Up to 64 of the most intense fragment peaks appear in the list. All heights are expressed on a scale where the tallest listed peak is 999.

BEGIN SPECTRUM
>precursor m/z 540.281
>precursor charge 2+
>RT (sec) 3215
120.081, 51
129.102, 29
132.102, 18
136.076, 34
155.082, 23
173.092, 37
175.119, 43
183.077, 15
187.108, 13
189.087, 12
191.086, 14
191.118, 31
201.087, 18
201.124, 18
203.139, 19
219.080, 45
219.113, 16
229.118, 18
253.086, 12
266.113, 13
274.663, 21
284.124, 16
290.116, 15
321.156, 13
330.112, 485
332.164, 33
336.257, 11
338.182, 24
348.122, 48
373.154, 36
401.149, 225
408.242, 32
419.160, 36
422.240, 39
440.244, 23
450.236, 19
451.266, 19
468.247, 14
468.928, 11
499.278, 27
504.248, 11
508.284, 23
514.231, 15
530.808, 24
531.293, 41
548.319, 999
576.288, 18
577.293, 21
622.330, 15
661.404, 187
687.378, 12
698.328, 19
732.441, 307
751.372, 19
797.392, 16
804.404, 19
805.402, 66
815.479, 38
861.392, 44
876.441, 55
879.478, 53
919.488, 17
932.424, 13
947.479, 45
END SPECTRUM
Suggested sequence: EAM[Oxidation]ALPLYR
ID confidence: 99%
PTMs: oxidation on M3
Molecular formula: C48H78N12O14S
Monoisotopic mass: 1078.5481 Da
Bond coverage: 7 of 8
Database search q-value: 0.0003
Assignments: 136.076 is Imm-Y; 173.092 is a2; 175.119 is y1; 183.077 is b2-18; 191.086 is int(AM[Oxidation]-28); 201.087 is b2; 219.080 is int(AM[Oxidation]); 274.663 is y4^2; 284.124 is b3-64; 290.116 is int(AM[Oxidation]A); 321.156 is y2-17; 330.112 is b3-18; 332.164 is int(M[Oxidation]AL); 338.182 is y2; 348.122 is b3; 401.149 is b4-18; 408.242 is y7-64^2; 419.160 is b4; 440.244 is y7^2; 451.266 is y3; 468.247 is b5-64; 508.284 is prec-64^2; 514.231 is b5-18; 531.293 is y4-17; 548.319 is y4; 661.404 is y5; 732.441 is y6; 815.479 is y7-64; 879.478 is y7

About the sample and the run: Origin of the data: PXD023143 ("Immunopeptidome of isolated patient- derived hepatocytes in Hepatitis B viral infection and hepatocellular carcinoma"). The analysed material came from Homo sapiens. The analysis was done without digesting the sample with a protease. Tandem mass spectra were obtained on Orbitrap Fusion Lumos by means of HCD fragmentation.